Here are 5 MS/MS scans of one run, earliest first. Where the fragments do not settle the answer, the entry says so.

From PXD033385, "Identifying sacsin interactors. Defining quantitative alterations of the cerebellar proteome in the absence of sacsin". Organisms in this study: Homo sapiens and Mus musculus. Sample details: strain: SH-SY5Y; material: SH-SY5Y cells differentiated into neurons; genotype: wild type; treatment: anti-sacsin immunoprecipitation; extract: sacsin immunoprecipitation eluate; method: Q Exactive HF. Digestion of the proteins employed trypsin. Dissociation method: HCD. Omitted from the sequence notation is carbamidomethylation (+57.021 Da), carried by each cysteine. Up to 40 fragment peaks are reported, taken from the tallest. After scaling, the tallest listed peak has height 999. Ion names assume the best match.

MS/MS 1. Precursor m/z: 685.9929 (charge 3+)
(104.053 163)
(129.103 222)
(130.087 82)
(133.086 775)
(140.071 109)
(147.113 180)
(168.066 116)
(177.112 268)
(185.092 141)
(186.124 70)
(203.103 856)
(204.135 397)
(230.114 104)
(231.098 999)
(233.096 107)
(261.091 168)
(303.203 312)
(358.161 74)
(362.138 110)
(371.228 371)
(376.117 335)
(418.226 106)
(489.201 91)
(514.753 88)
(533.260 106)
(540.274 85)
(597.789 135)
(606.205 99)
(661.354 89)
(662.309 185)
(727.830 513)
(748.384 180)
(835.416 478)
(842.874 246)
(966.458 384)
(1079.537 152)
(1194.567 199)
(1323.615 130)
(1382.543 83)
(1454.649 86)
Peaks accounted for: 147.113 = y1 +K; 204.135 = y2 +G; 303.203 = y3 +V; 418.226 = y4 +D; 533.260 = y5 +D; 661.354 = y6 +K; 748.384 = y7 +S; 835.416 = y8 +S; 966.458 = y9 +M; 1079.537 = y10 +L; 540.274 = y10(2+); 1194.567 = y11 +D; 597.789 = y11(2+); 1323.615 = y12 +E; 662.309 = y12(2+); 129.103 = y1-18; 130.087 = y1-17; 186.124 = y2-18; 358.161 = int EDL; 489.201 = int EDLM; 104.053 = Imm-M
Suggested sequence: QLRADM[Oxidation]EDLMSSKDDVGK isolated at M+2, probability 0.99
Modifications: oxidation on M6; Matched intensity: 41%; Precursor neutral mass: 2054.957 Da (M+2 peak); Order not fixed by the main ion series: Q1-M6

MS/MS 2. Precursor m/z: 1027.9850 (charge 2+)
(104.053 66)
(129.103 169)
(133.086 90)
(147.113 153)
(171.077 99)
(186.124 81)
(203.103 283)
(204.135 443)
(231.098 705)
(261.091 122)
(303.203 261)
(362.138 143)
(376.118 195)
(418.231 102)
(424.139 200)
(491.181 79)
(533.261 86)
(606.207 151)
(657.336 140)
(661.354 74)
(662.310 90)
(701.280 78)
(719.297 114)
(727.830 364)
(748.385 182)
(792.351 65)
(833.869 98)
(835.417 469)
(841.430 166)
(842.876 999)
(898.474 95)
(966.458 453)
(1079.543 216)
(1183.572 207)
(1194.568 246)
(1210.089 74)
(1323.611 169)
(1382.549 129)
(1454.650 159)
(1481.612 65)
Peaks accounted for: 147.113 = y1 +K; 204.135 = y2 +G; 303.203 = y3 +V; 418.231 = y4 +D; 533.261 = y5 +D; 661.354 = y6 +K; 748.385 = y7 +S; 835.417 = y8 +S; 966.458 = y9 +M; 1079.543 = y10 +L; 1194.568 = y11 +D; 1323.611 = y12 +E; 662.310 = y12(2+); 129.103 = y1-18; 186.124 = y2-18; 104.053 = Imm-M
Suggested sequence: QLRADM[Oxidation]EDLMSSKDDVGK isolated at M+1, probability 0.99
Modifications: oxidation on M6; Matched intensity: 40%; Precursor neutral mass: 2053.955 Da (M+1 peak); Order not fixed by the main ion series: Q1-M6

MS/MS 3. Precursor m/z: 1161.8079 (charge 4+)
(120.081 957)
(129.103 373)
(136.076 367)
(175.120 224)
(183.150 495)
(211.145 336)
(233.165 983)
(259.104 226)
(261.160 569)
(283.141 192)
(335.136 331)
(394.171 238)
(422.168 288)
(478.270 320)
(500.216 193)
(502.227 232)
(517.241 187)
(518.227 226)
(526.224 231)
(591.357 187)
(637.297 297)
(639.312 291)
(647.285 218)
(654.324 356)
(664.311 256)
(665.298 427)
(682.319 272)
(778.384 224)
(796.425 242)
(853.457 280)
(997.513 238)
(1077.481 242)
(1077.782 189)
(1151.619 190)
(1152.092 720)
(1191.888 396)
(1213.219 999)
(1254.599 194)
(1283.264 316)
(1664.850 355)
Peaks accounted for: 478.270 = y4; 591.357 = y5 +L; 1213.219 = y31(3+); 1283.264 = y33(3+) +PI; 261.160 = b2 +FL; 682.319 = b6; 129.103 = y1-18; 502.227 = b5-17; 664.311 = b6-18; 665.298 = b6-17; 778.384 = b7-17; 233.165 = a2; 654.324 = a6; 183.150 = int IP-28; 211.145 = int IP; 259.104 = int SNG; 335.136 = int NGY; 422.168 = int SNGY; 120.081 = Imm-F; 136.076 = Imm-Y
Suggested sequence: FLSNGYIPIP[Oxidation]GQQDKDNFQETMEAMHIMGFSHEEILSMLK isolated at M+2, probability 0.40; or FLSNGYIPIPGQQDKDNFQETMEAMHIM[Oxidation]GFSHEEILSMLK isolated at M+2, probability 0.05
Precursor neutral mass: 4643.202 Da (M+2 peak)

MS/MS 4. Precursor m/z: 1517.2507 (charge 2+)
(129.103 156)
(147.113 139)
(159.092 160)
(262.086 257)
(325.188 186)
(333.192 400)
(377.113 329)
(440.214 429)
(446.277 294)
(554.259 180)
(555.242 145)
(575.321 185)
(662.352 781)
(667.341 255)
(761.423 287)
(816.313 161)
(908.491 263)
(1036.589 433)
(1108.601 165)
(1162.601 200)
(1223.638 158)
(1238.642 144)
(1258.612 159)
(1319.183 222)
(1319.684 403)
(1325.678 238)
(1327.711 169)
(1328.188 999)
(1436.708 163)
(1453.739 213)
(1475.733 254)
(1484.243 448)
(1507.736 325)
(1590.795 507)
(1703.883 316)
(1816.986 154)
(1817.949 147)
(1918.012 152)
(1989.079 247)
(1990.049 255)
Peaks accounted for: 147.113 = y1 +K; 333.192 = y2 +W; 446.277 = y3 +L; 575.321 = y4 +E; 662.352 = y5 +S; 761.423 = y6 +V; 908.491 = y7 +F; 1036.589 = y8 +K; 1238.642 = y10 +SD; 1325.678 = y11 +S; 1453.739 = y12 +Q; 1590.795 = y13 +H; 1703.883 = y14 +L; 1816.986 = y15 +L; 1918.012 = y16 +T; 1108.601 = y19(2+) +NIA; 1328.188 = y23(2+); 262.086 = b2 +NM[Oxidation]; 377.113 = b3 +D; 816.313 = b7; 129.103 = y1-18; 1436.708 = y12-17; 1319.183 = y23-18(2+); 1319.684 = y23-17(2+); 1484.243 = precursor-64(2+); 1507.736 = precursor-17(2+); 325.188 = int PLN; 440.214 = int DPLN; 554.259 = int PLNDN; 667.341 = int PLNDNI; 159.092 = Imm-W
Suggested sequence: NM[Oxidation]DPLNDNIATLLHQSSDKFVSELWK isolated at M+2, probability 0.99
Modifications: oxidation on M2; Matched intensity: 84%; Precursor neutral mass: 3032.487 Da (M+2 peak); Order not fixed by the main ion series: N1-M2, P4-D7, N8-A10, S17-D18

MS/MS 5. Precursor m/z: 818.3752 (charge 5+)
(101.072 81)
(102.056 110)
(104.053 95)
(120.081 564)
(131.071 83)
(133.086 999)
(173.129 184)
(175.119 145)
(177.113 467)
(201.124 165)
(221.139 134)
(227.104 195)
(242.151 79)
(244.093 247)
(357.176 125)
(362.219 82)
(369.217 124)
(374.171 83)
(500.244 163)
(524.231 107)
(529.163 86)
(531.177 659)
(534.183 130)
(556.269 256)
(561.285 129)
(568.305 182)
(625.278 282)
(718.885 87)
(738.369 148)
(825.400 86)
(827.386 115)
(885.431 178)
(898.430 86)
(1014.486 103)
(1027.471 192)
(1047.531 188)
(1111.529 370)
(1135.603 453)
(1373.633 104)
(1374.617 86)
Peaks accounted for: 175.119 = y1 +R; 524.231 = y4 +M[Oxidation]MA; 625.278 = y5 +T; 738.369 = y6 +L; 885.431 = y7 +F; 1014.486 = y8 +E; 1111.529 = y9 +P; 556.269 = y9(2+); 1373.633 = y11 +DF; 201.124 = b2 +SL; 500.244 = b5 +GQN; 827.386 = b8 +PTE; 898.430 = b9 +A; 1027.471 = b10 +E; 561.285 = y5-64; 1047.531 = y9-64; 173.129 = a2; 244.093 = int ADG; 357.176 = int LQD; 374.171 = int FPE; 101.072 = Imm-Q; 102.056 = Imm-E; 104.053 = Imm-M; 120.081 = Imm-F
Suggested sequence: SLGQNPTEAELQDMINEVDADGNGTIDFPEFLTM[Oxidation]MAR isolated at M+2, probability 0.45; or SLGQNPTEAELQDMINEVDADGNGTIDFPEFLTMM[Oxidation]AR isolated at M+2, probability 0.30; or SLGQNPTEAELQDMINEVDADGN[Deamidated]GTIDFPEFLTM[Oxidation]MAR isolated at M+1, probability 0.10
Precursor neutral mass: 4086.840 Da (M+2 peak)